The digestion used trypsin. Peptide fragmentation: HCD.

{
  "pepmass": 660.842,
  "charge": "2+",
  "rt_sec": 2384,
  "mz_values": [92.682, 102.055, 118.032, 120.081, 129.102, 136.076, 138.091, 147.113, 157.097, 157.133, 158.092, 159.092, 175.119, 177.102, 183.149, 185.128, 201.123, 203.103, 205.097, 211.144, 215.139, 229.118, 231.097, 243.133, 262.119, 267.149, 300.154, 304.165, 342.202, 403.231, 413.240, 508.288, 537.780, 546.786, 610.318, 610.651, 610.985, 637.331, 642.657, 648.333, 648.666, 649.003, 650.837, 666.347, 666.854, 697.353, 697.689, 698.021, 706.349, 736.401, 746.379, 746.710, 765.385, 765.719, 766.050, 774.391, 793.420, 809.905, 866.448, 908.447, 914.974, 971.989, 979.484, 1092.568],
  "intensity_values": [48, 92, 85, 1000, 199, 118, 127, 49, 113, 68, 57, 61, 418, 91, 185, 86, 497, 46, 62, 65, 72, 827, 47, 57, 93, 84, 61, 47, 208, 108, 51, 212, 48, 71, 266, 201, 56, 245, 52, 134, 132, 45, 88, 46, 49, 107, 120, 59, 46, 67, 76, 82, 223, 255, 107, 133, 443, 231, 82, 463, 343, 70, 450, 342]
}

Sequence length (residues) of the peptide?
Length: 12 residues.

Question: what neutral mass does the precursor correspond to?
Evaluating 2 × (m/z − 1.00728) gives 1319.669 Da.

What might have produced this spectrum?
* VELADGVEGYLR: 0.99

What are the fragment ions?
mz,ion
102.055,Imm-E
129.102,int GV-CO
136.076,Imm-Y
157.097,int GV
157.133,int LA-CO
158.092,y1-NH3+
175.119,y1+
185.128,int LA
201.123,a2+
215.139,int EL-CO
229.118,b2+
243.133,int EL
300.154,int LAD
342.202,b3+
413.240,b4+
508.288,y4+
537.780,y10-H2O++
546.786,y10++
637.331,y5+
666.347,b7-H2O+
736.401,y6+
793.420,y7+
908.447,y8+
979.484,y9+
1092.568,y10+